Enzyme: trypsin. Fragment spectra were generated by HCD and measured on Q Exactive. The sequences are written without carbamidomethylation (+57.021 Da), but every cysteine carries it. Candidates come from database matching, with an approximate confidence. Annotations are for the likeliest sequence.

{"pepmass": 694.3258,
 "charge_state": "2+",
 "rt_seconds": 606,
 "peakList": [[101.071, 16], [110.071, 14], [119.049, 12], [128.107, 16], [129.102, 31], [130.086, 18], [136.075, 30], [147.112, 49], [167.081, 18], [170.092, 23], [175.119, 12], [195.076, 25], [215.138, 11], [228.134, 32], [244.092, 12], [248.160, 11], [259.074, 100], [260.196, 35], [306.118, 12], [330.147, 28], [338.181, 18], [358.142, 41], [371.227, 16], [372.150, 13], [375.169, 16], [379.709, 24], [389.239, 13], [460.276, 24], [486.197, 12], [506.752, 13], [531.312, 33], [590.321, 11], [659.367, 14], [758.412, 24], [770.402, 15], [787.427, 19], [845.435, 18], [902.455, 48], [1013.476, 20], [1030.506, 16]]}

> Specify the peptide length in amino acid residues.
Length: 12 residues.

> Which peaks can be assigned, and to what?
101.07 [imm. Q], 129.10 [y1-H2O], 130.09 [y1-NH3], 147.11 [y1], 195.08 [b2-CH4SO], 228.13 [int(VQ)], 244.09 [int(QD)], 259.07 [b2], 260.20 [y2], 330.15 [a3], 358.14 [b3], 371.23 [y3-H2O], 372.15 [int(QDQ)], 375.17 [int(M(ox)VQ)], 389.24 [y3], 460.28 [y4], 486.20 [b4], 506.75 [y9-H2O^2], 531.31 [y5], 659.37 [y6], 770.40 [y7-NH3], 787.43 [y7], 902.46 [y8], 1030.51 [y9]

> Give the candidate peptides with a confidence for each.
(pyro)-QM(ox)VQDQQAAEIK, good, 90%

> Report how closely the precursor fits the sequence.
Error -5.7 ppm vs. calculated m/z 694.3297.

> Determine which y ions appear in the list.
y1, y2, y3, y4, y5, y6, y7, y8 and y9.

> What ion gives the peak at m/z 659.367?
m/z 659.367 is y6: the last 6 residues (QAAEIK), charge 1+.